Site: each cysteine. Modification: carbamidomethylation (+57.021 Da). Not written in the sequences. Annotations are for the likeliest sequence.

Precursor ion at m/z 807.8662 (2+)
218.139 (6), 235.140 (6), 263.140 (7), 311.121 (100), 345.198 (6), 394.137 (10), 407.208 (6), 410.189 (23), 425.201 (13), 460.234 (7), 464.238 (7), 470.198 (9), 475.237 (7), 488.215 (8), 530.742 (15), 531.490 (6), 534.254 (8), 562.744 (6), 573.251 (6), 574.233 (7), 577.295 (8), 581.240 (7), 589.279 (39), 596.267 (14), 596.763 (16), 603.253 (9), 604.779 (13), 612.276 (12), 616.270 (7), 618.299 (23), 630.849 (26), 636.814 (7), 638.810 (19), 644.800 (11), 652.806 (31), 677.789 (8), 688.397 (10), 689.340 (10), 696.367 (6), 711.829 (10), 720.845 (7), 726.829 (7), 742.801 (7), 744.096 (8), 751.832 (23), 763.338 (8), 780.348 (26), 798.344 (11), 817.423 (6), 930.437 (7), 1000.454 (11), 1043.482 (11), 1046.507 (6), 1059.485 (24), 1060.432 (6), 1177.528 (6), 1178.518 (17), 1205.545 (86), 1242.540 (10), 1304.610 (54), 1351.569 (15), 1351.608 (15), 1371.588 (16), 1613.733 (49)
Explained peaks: y2 = 311.121, b10 = 1205.545, b11 = 1304.610, b11++ = 652.806, y3 = 410.189, y10 = 1242.540, b4-H2O = 470.198, y6-H2O = 763.338, b4 = 488.215, y12-NH3++ = 742.801, b5 = 616.270, a3 = 345.198, y4 = 573.251
Match: LMQDQAFHAYVYE
Chance of being right: 99%
Modified residues: none | Elemental formula: C74H103N17O22S | Calculated monoisotopic mass: 1613.7184 Da | Error: -0.4 ppm | Source protein: UTP--glucose-1-phosphate uridylyltransferase (CCNA_03752, A0A0H3CCD6) | Measured neutral mass: 1613.718 Da | Peptide ends: one end was not made by the enzyme

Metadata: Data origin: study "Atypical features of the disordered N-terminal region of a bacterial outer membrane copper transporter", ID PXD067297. Sample organism: Caulobacter vibrioides NA1000. Sample details: strain: NA1000; medium: PYE. Digested with trypsin. The peptides were measured on timsTOF Pro.